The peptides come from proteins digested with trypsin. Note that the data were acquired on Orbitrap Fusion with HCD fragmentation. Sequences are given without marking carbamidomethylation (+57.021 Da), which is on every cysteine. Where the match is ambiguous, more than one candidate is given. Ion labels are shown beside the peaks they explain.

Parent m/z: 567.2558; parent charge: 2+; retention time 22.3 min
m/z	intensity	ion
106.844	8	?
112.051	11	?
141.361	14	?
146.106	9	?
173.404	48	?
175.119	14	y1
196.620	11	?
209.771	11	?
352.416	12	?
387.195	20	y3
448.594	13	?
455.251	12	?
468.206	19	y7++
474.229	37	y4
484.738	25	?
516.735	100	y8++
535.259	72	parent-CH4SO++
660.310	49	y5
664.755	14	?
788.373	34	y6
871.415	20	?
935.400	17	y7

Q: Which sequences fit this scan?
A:
- TPM(ox)QWSPDR: almost certain, 99%

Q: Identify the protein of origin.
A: maltose alpha-D-glucosyltransferase (treS, A0A0D8FYM6), residues 404 to 412.

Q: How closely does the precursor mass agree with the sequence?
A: Using the theoretical m/z of 567.2558, one obtains an error of -0.1 ppm.

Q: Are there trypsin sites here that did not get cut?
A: Zero missed sites.

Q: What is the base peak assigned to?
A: The ion y8++ accounts for m/z 516.735: the last 8 residues (PMQWSPDR), charge 2+.